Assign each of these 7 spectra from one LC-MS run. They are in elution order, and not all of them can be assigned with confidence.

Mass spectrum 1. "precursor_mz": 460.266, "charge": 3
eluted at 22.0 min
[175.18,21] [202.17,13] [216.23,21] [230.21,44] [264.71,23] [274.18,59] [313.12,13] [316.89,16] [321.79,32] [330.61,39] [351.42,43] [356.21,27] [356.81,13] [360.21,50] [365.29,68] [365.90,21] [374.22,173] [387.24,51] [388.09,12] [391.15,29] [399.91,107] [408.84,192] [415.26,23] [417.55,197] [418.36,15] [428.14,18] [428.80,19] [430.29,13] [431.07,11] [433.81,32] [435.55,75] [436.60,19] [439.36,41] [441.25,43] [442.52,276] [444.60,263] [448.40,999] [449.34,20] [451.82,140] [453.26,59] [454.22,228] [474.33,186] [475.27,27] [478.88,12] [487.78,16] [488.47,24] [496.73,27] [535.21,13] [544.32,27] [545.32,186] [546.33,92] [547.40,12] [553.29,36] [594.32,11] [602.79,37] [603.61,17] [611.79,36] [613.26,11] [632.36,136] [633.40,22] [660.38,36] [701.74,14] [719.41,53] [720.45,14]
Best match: K(+229.16)TSNSSASLVR
Conf.: 75%
Runners-up: (+229.16)-KTSNSSASLVR (20%)
Peak assignments for the leading candidate: y1+ 175.18, y2+ 274.18, y7++ 360.21, b5++ 374.22, y3+ 387.24, y3+ 13C 388.09, b6-H2O++ or y8-NH3++ 408.84, y8++ or b6++ 417.55, b2-H2O+ 441.25, y9-H2O++ 451.82, b7++ 453.26, prec-H2O+++ 454.22, y4+ 474.33, y4+ 13C 475.27, b8++ 496.73, y5+ 545.32, b9++ 553.29, b10++ 602.79, y6+ 632.36, y6+ 13C 633.40, b4+ 660.38, y7+ 719.41, y7+ 13C 720.45

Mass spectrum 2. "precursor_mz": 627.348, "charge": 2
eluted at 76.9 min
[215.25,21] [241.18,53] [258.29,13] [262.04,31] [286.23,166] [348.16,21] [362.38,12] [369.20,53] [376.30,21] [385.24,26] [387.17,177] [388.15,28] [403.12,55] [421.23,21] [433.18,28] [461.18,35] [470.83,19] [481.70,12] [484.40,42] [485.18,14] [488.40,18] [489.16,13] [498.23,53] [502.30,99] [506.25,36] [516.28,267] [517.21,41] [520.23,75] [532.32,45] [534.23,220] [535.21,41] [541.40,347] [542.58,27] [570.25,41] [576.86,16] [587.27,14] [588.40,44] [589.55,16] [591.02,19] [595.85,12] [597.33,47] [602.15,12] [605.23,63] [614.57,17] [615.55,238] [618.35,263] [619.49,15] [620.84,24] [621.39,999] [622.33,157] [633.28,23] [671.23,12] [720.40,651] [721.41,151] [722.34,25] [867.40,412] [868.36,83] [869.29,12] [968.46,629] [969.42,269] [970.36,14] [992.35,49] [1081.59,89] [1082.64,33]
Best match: TAITFVPYVSR
Conf.: 99%
Monoisotopic mass: 1252.6816 Da
Intensity explained: 79%
Peak assignments: y2+ 262.04, b3+ 286.23, b4-H2O+ 369.20, b4+ 387.17, b4+ 13C 388.15, b5-H2O+ 516.28, b5-H2O+ 13C 517.21, b5+ 534.23, b5+ 13C 535.21, y9++ 541.40, prec-H2O++ 618.35, y5+ 621.39, y5+ 13C 622.33, b6+ 633.28, y6+ 720.40, y6+ 13C 721.41, y7+ 867.40, y7+ 13C 868.36, y8+ 968.46, y8+ 13C 969.42, b9+ 992.35, y9+ 1081.59, y9+ 13C 1082.64

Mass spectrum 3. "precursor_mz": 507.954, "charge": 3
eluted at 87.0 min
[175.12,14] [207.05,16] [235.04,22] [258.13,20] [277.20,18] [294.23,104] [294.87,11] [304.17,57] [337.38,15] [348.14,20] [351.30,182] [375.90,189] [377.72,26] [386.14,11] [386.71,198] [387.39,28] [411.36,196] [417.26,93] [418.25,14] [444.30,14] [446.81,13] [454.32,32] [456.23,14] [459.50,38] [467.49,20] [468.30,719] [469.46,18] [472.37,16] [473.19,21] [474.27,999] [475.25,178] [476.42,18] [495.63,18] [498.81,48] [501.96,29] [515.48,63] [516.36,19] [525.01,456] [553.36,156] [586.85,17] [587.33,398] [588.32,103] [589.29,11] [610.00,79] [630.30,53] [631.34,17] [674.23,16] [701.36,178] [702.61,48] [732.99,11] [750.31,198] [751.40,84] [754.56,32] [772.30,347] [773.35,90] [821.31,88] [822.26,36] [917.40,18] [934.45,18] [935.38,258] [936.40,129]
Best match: (+229.16)-TLAN(+0.98)AAYLGIER
Conf.: 98%
Monoisotopic mass: 1520.8401 Da
Intensity explained: 89%
Peak assignments: y5++ 294.23, y2+ 304.17, b5++ 351.30, y6++ 375.90, b6-H2O++ 377.72, b6++ 386.71, y7++ 411.36, y3+ 417.26, y3+ 13C 418.25, b7++ 468.30, y4+ 474.27, y4+ 13C 475.25, prec-H2O+++ 501.96, b8++ 525.01, b9++ 553.36, y5+ 587.33, y5+ 13C 588.32, b10++ 610.00, b4+ 630.30, b4+ 13C 631.34, b5+ 701.36, y6+ 750.31, y6+ 13C 751.40, b6+ 772.30, b6+ 13C 773.35, y7+ 821.31, y7+ 13C 822.26, b7+ 935.38, b7+ 13C 936.40

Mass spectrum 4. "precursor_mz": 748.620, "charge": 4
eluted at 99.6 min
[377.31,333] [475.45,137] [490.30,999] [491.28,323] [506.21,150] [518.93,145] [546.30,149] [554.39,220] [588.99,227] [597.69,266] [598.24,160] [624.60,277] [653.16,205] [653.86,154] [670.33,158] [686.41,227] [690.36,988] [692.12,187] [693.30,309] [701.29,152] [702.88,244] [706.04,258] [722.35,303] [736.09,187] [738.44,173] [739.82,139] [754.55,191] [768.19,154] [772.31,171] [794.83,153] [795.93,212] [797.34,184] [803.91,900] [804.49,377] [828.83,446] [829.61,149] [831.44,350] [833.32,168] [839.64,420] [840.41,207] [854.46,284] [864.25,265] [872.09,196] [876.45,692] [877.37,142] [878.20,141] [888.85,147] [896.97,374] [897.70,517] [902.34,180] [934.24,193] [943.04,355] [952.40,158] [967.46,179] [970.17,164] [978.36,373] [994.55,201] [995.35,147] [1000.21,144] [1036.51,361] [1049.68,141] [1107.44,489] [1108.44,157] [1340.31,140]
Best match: (+229.16)-NVTGTEYISANQVADYC(+57.02)N(+0.98)ASIITTR
Conf.: 85%
Monoisotopic mass: 2990.4494 Da
Intensity explained: 48%
Peak assignments: y3+ 377.31, y4+ 490.30, y4+ 13C 491.28, y9++ 518.93, y6+ 690.36, y12++ 693.30, b12++ 754.55, b13++ 803.91, b6+ 831.44, b14++ 839.64, y15++ 864.25, y8+ 876.45, y8+ 13C 877.37, b15++ 896.97, y17++ 943.04, b16++ 978.36, b7+ 994.55, y9+ 1036.51, b17-H2O++ 1049.68, b8+ or b18-H2O++ 1107.44

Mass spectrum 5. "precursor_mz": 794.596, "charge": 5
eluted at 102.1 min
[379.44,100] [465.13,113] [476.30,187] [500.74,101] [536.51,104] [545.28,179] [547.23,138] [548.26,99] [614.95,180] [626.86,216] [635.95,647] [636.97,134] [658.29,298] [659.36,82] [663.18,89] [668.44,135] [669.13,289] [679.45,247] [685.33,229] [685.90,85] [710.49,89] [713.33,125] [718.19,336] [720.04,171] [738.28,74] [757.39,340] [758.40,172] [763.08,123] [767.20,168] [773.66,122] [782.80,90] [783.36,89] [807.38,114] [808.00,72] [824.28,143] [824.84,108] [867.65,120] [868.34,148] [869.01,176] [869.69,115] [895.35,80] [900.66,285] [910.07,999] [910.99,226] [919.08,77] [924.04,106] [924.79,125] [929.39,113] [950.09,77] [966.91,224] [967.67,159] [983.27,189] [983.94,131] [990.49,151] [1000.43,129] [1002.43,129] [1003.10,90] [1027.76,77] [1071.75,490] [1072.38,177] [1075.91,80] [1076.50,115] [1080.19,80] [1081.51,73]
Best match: (+229.16)-ADELVN(+0.98)GAAQAVYNK(+229.16)FPYTTQM(+15.99)QGANYASDVR with an M+1 precursor
Conf.: 85%
Monoisotopic mass: 3966.9464 Da
Intensity explained: 30%
Peak assignments: y4+ 476.30, b3+ 545.28, y5+ 547.23, b11++ 635.95, b4+ 658.29, b4+ 13C 659.36, y6+ 710.49, b5+ 757.39, b5+ 13C 758.40, y7+ 824.28, y8+ 895.35, b7+ 929.39, y17++ 983.27, b8+ 1000.43, b9+ 1071.75

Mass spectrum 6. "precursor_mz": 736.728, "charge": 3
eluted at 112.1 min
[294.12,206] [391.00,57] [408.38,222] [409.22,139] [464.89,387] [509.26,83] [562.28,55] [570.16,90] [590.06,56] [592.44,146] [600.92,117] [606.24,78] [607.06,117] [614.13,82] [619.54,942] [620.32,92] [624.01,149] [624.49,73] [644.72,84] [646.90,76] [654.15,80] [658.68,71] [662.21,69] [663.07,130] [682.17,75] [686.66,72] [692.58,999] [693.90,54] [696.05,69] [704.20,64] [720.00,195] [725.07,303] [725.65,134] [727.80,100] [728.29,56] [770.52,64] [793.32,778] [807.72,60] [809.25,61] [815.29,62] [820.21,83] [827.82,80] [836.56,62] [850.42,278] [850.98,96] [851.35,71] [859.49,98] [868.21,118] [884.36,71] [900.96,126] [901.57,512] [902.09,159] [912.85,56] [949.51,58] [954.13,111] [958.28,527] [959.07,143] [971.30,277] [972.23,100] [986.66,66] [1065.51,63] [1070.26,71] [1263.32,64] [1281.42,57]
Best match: (+229.16)-K(+229.16)LDIPLVSM(+15.99)LDTNC(+57.02)D
Conf.: 99%
Monoisotopic mass: 2207.1583 Da
Intensity explained: 45%
Peak assignments: y2+ 294.12, y3-NH3+ 391.00, b3++ or y3+ 408.38, b4++ 464.89, y4+ 509.26, b6++ 570.16, y5-H2O+ 606.24, b7++ 619.54, y5+ 624.01, b8++ 663.07, b10++ 793.32, b11++ 850.42, y7+ 884.36, b12++ 900.96, b13++ 958.28, y8+ 971.30, y8+ 13C 972.23, y9+ 1070.26

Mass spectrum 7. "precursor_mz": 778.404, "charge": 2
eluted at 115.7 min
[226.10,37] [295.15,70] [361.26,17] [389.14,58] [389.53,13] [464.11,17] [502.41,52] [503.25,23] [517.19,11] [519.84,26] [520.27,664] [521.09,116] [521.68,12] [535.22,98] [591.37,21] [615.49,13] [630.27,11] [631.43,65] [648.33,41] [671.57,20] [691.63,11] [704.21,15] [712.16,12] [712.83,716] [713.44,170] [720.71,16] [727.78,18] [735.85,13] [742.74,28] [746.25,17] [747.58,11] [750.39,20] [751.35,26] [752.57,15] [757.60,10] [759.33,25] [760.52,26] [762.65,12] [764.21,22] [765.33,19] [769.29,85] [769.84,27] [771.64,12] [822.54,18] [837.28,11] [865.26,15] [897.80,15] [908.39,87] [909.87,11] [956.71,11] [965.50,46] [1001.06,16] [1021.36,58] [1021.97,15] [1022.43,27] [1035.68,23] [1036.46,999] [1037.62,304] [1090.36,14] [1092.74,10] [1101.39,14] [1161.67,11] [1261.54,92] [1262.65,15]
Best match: (+229.16)-FSAPFEGAPQYI
Conf.: 99%
Monoisotopic mass: 1554.7921 Da
Intensity explained: 61%
Peak assignments: y2+ 295.15, y4+ 520.27, y4+ 13C 521.09, b3+ 535.22, y5+ 591.37, y6+ 648.33, a5+ 751.35, y7-H2O+ 759.33, prec-H2O++ 769.29, b6+ 908.39, b7+ 965.50, y9+ 1021.36, b8+ 1036.46, b8+ 13C 1037.62, b10+ 1261.54, b10+ 13C 1262.65

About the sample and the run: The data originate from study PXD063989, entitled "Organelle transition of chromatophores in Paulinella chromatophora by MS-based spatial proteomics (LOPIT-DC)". The material is from Paulinella chromatophora. Bead-beating lysis, differential centrifugation into 10 fractions plus lysate; protein aggregation capture with trypsin digestion; TMT 11-plex labelling and pooling; 8 peptide fractions by BioSPE PepFrac tips; Orbitrap Fusion Lumos. Sample details: material: cells; channels: 10 differential centrifugation fractions plus whole cell lysate. Peptides were produced with trypsin as the protease. Which instrument and fragmentation? Orbitrap Fusion Lumos and CID. The fragment scans are low resolution (about ±0.5 m/z).